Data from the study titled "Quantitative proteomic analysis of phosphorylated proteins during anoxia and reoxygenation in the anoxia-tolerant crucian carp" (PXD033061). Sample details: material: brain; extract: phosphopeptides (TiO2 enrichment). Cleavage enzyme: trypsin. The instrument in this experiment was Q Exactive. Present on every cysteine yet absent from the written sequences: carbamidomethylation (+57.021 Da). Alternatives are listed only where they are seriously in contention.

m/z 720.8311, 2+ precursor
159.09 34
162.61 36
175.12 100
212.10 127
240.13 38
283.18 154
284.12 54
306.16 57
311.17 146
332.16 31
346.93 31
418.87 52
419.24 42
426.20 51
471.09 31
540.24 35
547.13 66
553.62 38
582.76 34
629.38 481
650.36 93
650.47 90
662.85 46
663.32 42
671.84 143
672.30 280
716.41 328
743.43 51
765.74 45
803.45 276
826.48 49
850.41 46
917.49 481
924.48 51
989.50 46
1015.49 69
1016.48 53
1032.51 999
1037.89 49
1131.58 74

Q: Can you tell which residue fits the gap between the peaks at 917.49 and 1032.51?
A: Gap 115.02: aspartate (D), residue mass 115.03.

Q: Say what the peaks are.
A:
ion	m/z
y1	175.12
y2	306.16
y3	419.24
y5	629.38
y6	716.41
y7	803.45
y8	917.49
y9	1032.51
y10	1131.58
y9-NH3	1015.49
b3-H3PO4	212.10
b4-H3PO4	311.17
b5-H3PO4	426.20
b6-H3PO4	540.24
precursor-H3PO4++	671.84

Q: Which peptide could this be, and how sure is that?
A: {"AAS(+79.97)VDNSSPLLMR": "99%"}

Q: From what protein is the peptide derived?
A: SHC-transforming protein 3 (LOC113038997, A0A6P6IXX5, Carassius auratus), residues 503 to 515 (shared; other genes: 2).

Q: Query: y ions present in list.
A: y1, y2, y3, y5, y6, y7, y8, y9 and y10.